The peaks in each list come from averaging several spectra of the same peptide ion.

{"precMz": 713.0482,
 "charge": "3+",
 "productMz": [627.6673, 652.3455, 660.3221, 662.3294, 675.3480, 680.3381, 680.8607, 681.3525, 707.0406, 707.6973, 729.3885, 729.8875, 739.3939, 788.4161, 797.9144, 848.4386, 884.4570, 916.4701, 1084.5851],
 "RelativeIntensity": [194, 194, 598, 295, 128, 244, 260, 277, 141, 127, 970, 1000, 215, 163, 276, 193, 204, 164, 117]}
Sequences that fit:
* AWIATHPPPLHQKPETSAR - 90%
PTMs: none
Molecular formula: C97H149N29O26
Theoretical neutral mass: 2136.1229 Da
Matched intensity: 91%
Bond coverage: 8 of 18
Residues the ladder does not order: A1-A4, P8-L10, P14-R19
Interpreted peaks: 652.3455 = a6; 660.3221 = y6; 662.3294 = b6-H2O; 675.3480 = b12^2; 680.3381 = b6; 680.8607 = y12^2; 681.3525 = y12^2 isotope; 707.0406 = precursor-H2O^3; 729.3885 = y13^2; 729.8875 = y13^2 isotope; 739.3939 = b13^2; 788.4161 = y7; 797.9144 = y14^2; 848.4386 = y15^2; 916.4701 = y8; 1084.5851 = b10

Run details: Taxonomy: Zea mays. Peptides were fragmented with CID.